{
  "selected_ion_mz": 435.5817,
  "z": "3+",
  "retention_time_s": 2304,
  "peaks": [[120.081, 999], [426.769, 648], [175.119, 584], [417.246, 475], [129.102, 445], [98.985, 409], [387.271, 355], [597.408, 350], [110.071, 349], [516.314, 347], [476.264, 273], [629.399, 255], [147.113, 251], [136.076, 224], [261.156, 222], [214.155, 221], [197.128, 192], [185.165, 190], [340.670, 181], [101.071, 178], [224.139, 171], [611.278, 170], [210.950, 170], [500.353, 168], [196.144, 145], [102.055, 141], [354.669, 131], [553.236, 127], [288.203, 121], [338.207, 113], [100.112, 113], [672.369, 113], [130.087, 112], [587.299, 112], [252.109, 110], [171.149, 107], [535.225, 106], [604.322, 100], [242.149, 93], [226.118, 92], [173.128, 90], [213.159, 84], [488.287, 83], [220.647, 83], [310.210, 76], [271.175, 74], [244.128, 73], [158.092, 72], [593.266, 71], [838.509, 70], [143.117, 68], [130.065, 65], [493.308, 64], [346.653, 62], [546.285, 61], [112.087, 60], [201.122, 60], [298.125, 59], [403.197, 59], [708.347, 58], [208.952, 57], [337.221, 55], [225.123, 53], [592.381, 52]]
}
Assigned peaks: 175.119: y1 +R, 288.203: y2 +I, 387.271: y3 +V, 500.353: y4 +I, 597.408: y5 +P, 838.509: y8 +SGP, 488.287: y9++ +H, 201.122: b2 +LS, 611.278: b6, 354.669: b7++ +P, 403.197: b8++ +P, 158.092: y1-NH3, 271.175: y2-NH3, 593.266: b6-H2O, 173.128: a2, 310.210: int PIV, 102.055: imm. E, 110.071: imm. H, 112.087: imm. R-NH3
Peptide: LSEHSGPPIVIR, secure
Elemental formula: C58H97N17O17; Calculated mass: 1303.7248 Da; Precursor mass error: -1.2 ppm; Explained intensity: 27%; Bond coverage: 9 of 11; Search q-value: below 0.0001; Species: Homo sapiens; Neutral mass: 1303.723 Da; Order not shown by the fragments: L1-S2, S5-G6

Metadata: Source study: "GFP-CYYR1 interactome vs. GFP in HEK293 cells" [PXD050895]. Sample species: Homo sapiens. The sample: strain: HEK293; material: cell lysate; extract: GFP-Trap affinity pull-down. The proteins underwent trypsin digestion. The measurements used Q Exactive HF-X as the mass spectrometer and HCD for fragmentation.